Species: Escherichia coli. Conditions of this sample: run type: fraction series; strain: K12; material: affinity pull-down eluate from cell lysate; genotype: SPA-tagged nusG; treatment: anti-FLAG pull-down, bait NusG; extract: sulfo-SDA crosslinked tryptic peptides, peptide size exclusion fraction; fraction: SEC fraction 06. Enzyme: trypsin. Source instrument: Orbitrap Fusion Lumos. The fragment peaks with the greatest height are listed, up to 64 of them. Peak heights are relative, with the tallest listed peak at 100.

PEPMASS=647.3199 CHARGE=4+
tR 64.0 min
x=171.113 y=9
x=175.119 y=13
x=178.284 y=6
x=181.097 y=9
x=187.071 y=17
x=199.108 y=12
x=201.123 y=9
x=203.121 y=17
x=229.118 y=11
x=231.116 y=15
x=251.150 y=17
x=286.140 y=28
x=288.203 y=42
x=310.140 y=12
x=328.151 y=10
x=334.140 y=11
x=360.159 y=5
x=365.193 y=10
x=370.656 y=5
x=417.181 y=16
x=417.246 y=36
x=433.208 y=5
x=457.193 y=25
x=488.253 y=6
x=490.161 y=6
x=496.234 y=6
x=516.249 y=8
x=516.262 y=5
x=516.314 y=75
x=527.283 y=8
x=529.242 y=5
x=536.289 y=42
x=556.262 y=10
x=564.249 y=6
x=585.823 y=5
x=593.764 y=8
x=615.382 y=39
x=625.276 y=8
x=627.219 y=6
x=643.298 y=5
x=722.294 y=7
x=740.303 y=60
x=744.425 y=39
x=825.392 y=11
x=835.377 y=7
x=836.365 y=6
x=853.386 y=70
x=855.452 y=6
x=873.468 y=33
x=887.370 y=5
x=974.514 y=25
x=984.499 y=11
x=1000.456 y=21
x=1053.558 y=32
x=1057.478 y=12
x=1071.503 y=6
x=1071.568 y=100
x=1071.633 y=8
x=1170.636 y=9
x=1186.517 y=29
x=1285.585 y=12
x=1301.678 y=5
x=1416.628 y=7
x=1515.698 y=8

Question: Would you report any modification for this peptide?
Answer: None.

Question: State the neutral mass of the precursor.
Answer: Computed: 2585.250 Da. Method: (m/z − 1.00728) × 4.

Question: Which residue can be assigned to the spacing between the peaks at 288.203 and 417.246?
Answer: Spacing 129.043 -> glutamate (E), residue mass 129.043.

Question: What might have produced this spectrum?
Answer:
1. LHNMEDLFGEVMVPTEEVVEIR (confident)

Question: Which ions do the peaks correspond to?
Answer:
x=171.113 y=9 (int(PT-28))
x=175.119 y=13 (y1)
x=178.284 y=6 (?)
x=181.097 y=9 (int(PT-18))
x=187.071 y=17 (int(GE))
x=199.108 y=12 (int(PT))
x=201.123 y=9 (int(DL-28))
x=203.121 y=17 (int(VM-28))
x=229.118 y=11 (int(DL))
x=231.116 y=15 (int(VM))
x=251.150 y=17 (b2)
x=286.140 y=28 (int(GEV))
x=288.203 y=42 (y2)
x=310.140 y=12 (int(PTE-18))
x=328.151 y=10 (int(PTE))
x=334.140 y=11 (int(FGE))
x=360.159 y=5 (int(EVM))
x=365.193 y=10 (b3)
x=370.656 y=5 (b6(2+))
x=417.181 y=16 (int(GEVM))
x=417.246 y=36 (y3)
x=433.208 y=5 (int(DLFG))
x=457.193 y=25 (int(PTEE))
x=488.253 y=6 (?)
x=490.161 y=6 (int(NMED))
x=496.234 y=6 (b4)
x=516.249 y=8 (?)
x=516.262 y=5 (?)
x=516.314 y=75 (y4)
x=527.283 y=8 (y9-18(2+))
x=529.242 y=5 (b9(2+))
x=536.289 y=42 (y9(2+))
x=556.262 y=10 (int(PTEEV))
x=564.249 y=6 (?)
x=585.823 y=5 (y10(2+))
x=593.764 y=8 (b10(2+))
x=615.382 y=39 (y5)
x=625.276 y=8 (b5)
x=627.219 y=6 (?)
x=643.298 y=5 (b11(2+))
x=722.294 y=7 (b6-18)
x=740.303 y=60 (b6)
x=744.425 y=39 (y6)
x=825.392 y=11 (a7)
x=835.377 y=7 (b7-18)
x=836.365 y=6 (b7-17)
x=853.386 y=70 (b7)
x=855.452 y=6 (y7-18)
x=873.468 y=33 (y7)
x=887.370 y=5 (?)
x=974.514 y=25 (y8)
x=984.499 y=11 (?)
x=1000.456 y=21 (b8)
x=1053.558 y=32 (y9-18)
x=1057.478 y=12 (b9)
x=1071.503 y=6 (?)
x=1071.568 y=100 (y9)
x=1071.633 y=8 (?)
x=1170.636 y=9 (y10)
x=1186.517 y=29 (b10)
x=1285.585 y=12 (b11)
x=1301.678 y=5 (y11)
x=1416.628 y=7 (b12)
x=1515.698 y=8 (b13)

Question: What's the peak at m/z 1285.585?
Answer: That's b11 at m/z 1285.585, in other words the first 11 residues (LHNMEDLFGEV), charge 1+.